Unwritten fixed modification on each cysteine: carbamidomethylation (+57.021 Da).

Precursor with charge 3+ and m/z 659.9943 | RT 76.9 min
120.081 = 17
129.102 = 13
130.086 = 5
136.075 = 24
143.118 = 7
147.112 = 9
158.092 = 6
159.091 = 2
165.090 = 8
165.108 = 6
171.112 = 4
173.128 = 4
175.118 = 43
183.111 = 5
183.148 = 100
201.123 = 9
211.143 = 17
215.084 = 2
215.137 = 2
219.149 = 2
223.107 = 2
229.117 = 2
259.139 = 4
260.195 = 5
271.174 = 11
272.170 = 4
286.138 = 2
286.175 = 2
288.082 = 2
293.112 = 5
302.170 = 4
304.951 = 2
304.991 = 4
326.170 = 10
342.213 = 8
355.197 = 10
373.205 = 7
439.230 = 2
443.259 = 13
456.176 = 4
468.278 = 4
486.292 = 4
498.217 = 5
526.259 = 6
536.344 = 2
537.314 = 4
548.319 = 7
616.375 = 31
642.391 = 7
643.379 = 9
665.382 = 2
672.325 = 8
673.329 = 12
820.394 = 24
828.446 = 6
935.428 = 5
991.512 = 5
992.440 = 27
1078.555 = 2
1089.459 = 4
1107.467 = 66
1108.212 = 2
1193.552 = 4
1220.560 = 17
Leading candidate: KDSGVGAGIDSYYEYLLK - 90%
Explained intensity: 16%; Cleavages seen: 9 of 17; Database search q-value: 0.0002; Protein: ER degradation-enhancing alpha-mannosidase-like protein 3 (Edem3, Q2HXL6); Residues: 285-302; Residues whose order the peaks leave open: K1-G8, Y15-L16
Annotation:
120.081 = 17 ?
129.102 = 13 y1-H2O
130.086 = 5 y1-NH3
136.075 = 24 imm Y
143.118 = 7 ?
147.112 = 9 y1
158.092 = 6 ?
159.091 = 2 ?
165.090 = 8 ?
165.108 = 6 ?
171.112 = 4 ?
173.128 = 4 ?
175.118 = 43 ?
183.111 = 5 ?
183.148 = 100 ?
201.123 = 9 ?
211.143 = 17 ?
215.084 = 2 ?
215.137 = 2 ?
219.149 = 2 ?
223.107 = 2 ?
229.117 = 2 ?
259.139 = 4 ?
260.195 = 5 y2
271.174 = 11 ?
272.170 = 4 ?
286.138 = 2 ?
286.175 = 2 ?
288.082 = 2 ?
293.112 = 5 ?
302.170 = 4 ?
304.951 = 2 ?
304.991 = 4 ?
326.170 = 10 ?
342.213 = 8 ?
355.197 = 10 ?
373.205 = 7 ?
439.230 = 2 ?
443.259 = 13 ?
456.176 = 4 ?
468.278 = 4 ?
486.292 = 4 ?
498.217 = 5 ?
526.259 = 6 b6-H2O
536.344 = 2 y4
537.314 = 4 ?
548.319 = 7 ?
616.375 = 31 ?
642.391 = 7 ?
643.379 = 9 ?
665.382 = 2 y5
672.325 = 8 b8
673.329 = 12 y11-H2O++
820.394 = 24 ?
828.446 = 6 y6
935.428 = 5 ?
991.512 = 5 y7
992.440 = 27 ?
1078.555 = 2 y8
1089.459 = 4 ?
1107.467 = 66 ?
1108.212 = 2 ?
1193.552 = 4 y9
1220.560 = 17 ?

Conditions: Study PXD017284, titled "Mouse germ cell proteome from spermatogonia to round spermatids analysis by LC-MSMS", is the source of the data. Organism: Mus musculus. Experimental condition: material: male germ cells; fraction: fraction 3. Peptides were produced with trypsin as the protease. MS/MS on Q Exactive HF, fragmentation by HCD.